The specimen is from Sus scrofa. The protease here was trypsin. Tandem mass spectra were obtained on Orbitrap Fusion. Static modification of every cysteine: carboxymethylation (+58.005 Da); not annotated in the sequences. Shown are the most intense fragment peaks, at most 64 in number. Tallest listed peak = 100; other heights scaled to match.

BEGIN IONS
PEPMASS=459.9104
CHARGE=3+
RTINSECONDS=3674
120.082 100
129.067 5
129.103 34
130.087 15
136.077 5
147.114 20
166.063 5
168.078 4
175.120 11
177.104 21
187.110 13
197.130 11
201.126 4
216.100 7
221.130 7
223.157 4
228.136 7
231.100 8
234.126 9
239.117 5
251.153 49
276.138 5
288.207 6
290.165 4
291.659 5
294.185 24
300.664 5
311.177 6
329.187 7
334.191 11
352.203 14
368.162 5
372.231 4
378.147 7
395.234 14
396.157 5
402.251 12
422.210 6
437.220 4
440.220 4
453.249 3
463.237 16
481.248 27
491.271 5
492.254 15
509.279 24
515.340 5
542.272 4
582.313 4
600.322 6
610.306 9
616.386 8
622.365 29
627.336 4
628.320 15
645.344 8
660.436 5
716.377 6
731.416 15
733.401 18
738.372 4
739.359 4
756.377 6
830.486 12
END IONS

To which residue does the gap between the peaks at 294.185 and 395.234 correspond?
Gap: 101.049 | Match: threonine (T) | Residue mass: 101.048

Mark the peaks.
ion	m/z
y1	147.11
y2	294.19
y3	395.23
y4	509.28
y5	622.37
b2	251.15
b3	352.20
b4	481.25
b5	628.32
b6	756.38
b8^2+	492.25
y1-H2O	129.10
y1-NH3	130.09
y4-H2O	491.27
y6-NH3	733.40
b3-H2O	334.19
b4-H2O	463.24
b5-H2O	610.31
b6-H2O	738.37
a2	223.16
a4	453.25
a5	600.32
internal NT	216.10
internal LN	228.14
internal TE	231.10
internal HT	239.12
internal FQ	276.14
internal LNT-H2O	311.18
internal LNT	329.19
internal HTE	368.16
imm(F)	120.08

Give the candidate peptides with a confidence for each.
LHTEFQLNTFK
Probability correct: 0.99
Not ruled out: n/a

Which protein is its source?
Collagen alpha-5(VI) chain (COL6A5, A0A8D1H7U8), residues 76 to 86; the same sequence is also encoded elsewhere (other genes: 11).

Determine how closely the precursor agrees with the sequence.
theoretical_mz=459.9102; error=+0.4 ppm.

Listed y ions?
y1, y2, y3, y4 and y5.

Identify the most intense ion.
The signal at m/z 120.082 is annotated imm(F): the immonium ion of phenylalanine.